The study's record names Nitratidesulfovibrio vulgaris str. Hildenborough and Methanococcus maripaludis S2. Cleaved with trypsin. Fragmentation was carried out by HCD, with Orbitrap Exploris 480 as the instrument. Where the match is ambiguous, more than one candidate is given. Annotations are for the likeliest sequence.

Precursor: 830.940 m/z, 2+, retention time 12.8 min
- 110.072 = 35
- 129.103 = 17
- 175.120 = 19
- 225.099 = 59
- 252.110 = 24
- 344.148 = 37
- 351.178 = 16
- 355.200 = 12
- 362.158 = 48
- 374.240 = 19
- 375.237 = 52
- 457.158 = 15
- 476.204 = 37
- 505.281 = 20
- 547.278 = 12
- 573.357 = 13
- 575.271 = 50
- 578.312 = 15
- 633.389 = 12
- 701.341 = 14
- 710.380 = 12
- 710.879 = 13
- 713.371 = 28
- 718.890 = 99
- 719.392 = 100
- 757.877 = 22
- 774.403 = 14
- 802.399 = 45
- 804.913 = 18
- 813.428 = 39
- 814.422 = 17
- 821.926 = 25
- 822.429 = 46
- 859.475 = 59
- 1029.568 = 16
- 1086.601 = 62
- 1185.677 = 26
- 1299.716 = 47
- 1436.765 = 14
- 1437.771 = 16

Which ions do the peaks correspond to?
110.072,imm. H
129.103,y1-18
225.099,b2
252.110,int. HN
344.148,b3-18
351.178,int. HNV
355.200,int. PEK
362.158,b3
374.240,y3
476.204,b4
505.281,y4
547.278,a5
575.271,b5
701.341,b13^2
710.380,y13-17^2
710.879,y13-17^2+i
713.371,int. PEKMNL
718.890,y13^2
719.392,y13^2+i
757.877,b14^2
774.403,a8
802.399,b8
821.926,prec-18^2
822.429,prec-17^2
859.475,y7
1086.601,y10
1185.677,y11
1299.716,y12
1436.765,y13
1437.771,y13+i

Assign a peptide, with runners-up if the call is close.
SHHNVGGLPEKMNLK
Probability: 99%

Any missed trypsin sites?
After K11; 1 in total.

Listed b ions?
b2, b3, b4, b5, b8, b13 and b14.

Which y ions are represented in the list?
y3, y4, y7, y10, y11, y12 and y13.

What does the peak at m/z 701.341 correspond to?
mz=701.341; ion=b13^2; description=the first 13 residues (SHHNVGGLPEKMN), charge 2+